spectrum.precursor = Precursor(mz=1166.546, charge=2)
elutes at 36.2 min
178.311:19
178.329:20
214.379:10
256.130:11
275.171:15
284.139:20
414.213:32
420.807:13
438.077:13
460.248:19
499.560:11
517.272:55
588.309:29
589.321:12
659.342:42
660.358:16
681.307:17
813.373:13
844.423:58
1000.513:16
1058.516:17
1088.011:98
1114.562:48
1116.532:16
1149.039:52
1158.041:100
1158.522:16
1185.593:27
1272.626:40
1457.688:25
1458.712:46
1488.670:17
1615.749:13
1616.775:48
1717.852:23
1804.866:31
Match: TGPWSSTGTGQSAGGGVGQAAGGQQK, 99%
Monoisotopic mass: 2331.0840 Da
Bonds covered: 12 of 25
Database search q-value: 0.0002
Protein match: 3' exoribonuclease family, domain 1-domain containing protein (FGENESH: predicted gene_13.273, A0A0K3CPF4)
Taxon: Rhodotorula toruloides
Neutral mass: 2331.077 Da
Fragment annotation: 256.130 -> b3, 275.171 -> y2, 284.139 -> internal PW, 460.248 -> y4, 517.272 -> y5, 588.309 -> y6, 659.342 -> y7, 844.423 -> y9, 1000.513 -> y11, 1114.562 -> y13, 1158.041 -> precursor-NH3++, 1185.593 -> y14, 1272.626 -> y15, 1457.688 -> y17, 1488.670 -> b17

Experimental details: Species listed for the study: Yarrowia lipolytica and Rhodotorula toruloides. Experimental condition: strain: IFO0880; material: cells; method: label-free data-dependent acquisition, Orbitrap Fusion Lumos. The sample was digested using trypsin. The fragmentation method was HCD.